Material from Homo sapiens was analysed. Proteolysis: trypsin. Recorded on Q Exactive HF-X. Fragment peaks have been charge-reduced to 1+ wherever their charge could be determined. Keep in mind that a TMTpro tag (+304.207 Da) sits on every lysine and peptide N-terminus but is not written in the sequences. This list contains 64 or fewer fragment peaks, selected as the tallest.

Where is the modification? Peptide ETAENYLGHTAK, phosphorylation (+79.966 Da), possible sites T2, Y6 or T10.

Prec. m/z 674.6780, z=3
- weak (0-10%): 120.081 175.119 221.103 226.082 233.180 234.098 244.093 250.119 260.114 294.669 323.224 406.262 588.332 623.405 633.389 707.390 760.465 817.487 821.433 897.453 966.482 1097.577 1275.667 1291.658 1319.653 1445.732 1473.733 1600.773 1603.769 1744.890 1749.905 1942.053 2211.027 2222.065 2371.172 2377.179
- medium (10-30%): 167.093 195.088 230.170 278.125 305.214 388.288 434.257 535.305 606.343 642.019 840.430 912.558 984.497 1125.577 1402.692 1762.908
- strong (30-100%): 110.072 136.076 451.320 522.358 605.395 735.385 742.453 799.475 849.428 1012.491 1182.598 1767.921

The modification is assigned to T10: ETAENYLGHT(ph)AK. Ion evidence (b6 at 1012.491, b7 at 1125.577 and b8 at 1182.598) fits T10, not Y6. Evidence: b4 at 735.385, b5 at 849.428 and b6 at 1012.491. Fits T10. Does not fit T2.

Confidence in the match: 0.99
Peak labels: b5 (849.428) | immonium H (110.072) | immonium Y (136.076) | y3-H3PO4 (605.395) | y2 (522.358) | b6 (1012.491) | y4-H3PO4 (742.453) | b4 (735.385) | y1 (451.320) | y5-H3PO4 (799.475) | b8 (1182.598) | int(GH) (195.088) | b3 (606.343) | b7 (1125.577) | a6 (984.497) | b1 (434.257) | b10-H3PO4 (1402.692) | y6-H3PO4 (912.558) | int(GH-CO) (167.093) | b2 (535.305) | intact tag (305.214) | prec-H3PO4(3+) (642.019) | y4 (840.430) | y5 (897.453) | a5 (821.433) | a9 (1291.658) | b9 (1319.653) | b11-H3PO4 (1473.733) | int(EN-H2O) (226.082) | a4 (707.390) | int(EN) (244.093) | a7 (1097.577) | b3-H2O (588.332) | a1 (406.262)